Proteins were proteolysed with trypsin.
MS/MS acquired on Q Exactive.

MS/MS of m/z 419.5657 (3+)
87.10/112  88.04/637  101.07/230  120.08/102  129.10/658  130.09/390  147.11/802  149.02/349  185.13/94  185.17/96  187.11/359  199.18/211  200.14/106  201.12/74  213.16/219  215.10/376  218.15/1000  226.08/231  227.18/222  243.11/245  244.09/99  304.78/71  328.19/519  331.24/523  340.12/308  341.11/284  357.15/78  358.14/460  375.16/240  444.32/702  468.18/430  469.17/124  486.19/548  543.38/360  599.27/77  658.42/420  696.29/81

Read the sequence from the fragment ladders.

The precursor, m/z 419.5657 with charge state 3+, has neutral mass 1255.675 Da.

With water plus a proton (19.018) as the starting point, the y ladder from the C-terminus reads:
y1 147.11: +128.09 = K
y2 218.15: +71.04 = A
y3 331.24: +113.09 = L/I
y4 444.32: +113.08 = L/I
y5 543.38: +99.06 = V
y6 658.42: +115.04 = D
MH+ exceeds the last y ion by 598.26, corresponding to a gap of unknown composition

The b series goes from the N-terminus, and its starting value is a proton (1.007):
b2 243.11: +242.10 = a gap that could be N + Q
b3 358.14: +115.03 = D
b4 486.19: +128.05 = Q
b5 599.27: +113.08 = L/I

Partial sequence: <242.10>DQLDVLLAK. Leu and Ile weigh the same, so both are written L.

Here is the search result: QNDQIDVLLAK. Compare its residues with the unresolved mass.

242.10 = QN (calculated 242.102)
Calculated mass 1255.677 Da; observed 1255.675 Da.

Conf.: very strong, 99%
Ions assigned:
147.11 → y1
218.15 → y2
331.24 → y3
444.32 → y4
543.38 → y5
658.42 → y6
243.11 → b2
358.14 → b3
486.19 → b4
599.27 → b5
129.10 → y1-18
130.09 → y1-17
200.14 → y2-18
201.12 → y2-17
226.08 → b2-17
340.12 → b3-18
341.11 → b3-17
468.18 → b4-18
469.17 → b4-17
696.29 → b6-18
101.07 → a1
185.13 → int LA
185.17 → int VL-28
187.11 → int DV-28
199.18 → int LL-28
213.16 → int VL
215.10 → int DV
227.18 → int LL
244.09 → int DQ
328.19 → int IDV
88.04 → D immonium